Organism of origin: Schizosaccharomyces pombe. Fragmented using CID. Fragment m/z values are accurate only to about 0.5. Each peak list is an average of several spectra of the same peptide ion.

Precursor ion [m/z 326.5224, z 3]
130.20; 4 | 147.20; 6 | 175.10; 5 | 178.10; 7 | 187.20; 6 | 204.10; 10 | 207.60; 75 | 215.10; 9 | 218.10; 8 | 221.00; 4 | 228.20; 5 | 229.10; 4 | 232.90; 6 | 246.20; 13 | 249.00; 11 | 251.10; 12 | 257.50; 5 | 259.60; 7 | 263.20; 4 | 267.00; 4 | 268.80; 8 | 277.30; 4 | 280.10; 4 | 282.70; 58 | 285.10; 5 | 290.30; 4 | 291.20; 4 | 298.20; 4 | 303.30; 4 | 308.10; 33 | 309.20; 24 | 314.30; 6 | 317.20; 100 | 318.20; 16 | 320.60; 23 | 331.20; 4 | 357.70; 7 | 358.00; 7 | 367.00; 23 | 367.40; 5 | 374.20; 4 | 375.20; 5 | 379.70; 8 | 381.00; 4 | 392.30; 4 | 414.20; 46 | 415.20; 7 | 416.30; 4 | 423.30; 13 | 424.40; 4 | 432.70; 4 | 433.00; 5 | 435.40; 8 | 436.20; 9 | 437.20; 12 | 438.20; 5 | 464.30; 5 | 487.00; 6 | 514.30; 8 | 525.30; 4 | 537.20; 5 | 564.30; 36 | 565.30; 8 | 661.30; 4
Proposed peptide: IHLAEPAAR
Confidence in the match: 0.99
Other possibilities: none close
Modified residues: none
Elemental formula: C43H72N14O12
Calculated monoisotopic mass: 976.5454 Da
Backbone bonds with an ion: 8 of 8
Protein: Probable nucleolar GTP-binding protein 1 (nog1, O94659)
Protein's organism: Schizosaccharomyces pombe
Residues the ladder does not order: none
Fragment annotation:
ion	m/z
y1	175.10
y4²⁺	207.60
b4²⁺	218.10
y2	246.20
b2	251.10
b5²⁺	282.70
y6²⁺	308.10
y3	317.20
precursor-H2O³⁺	320.60
b6²⁺	331.20
b7²⁺	367.00
y4	414.20
y4 M+1	415.20
y8²⁺	432.70
b5	564.30
b5 M+1	565.30
b6	661.30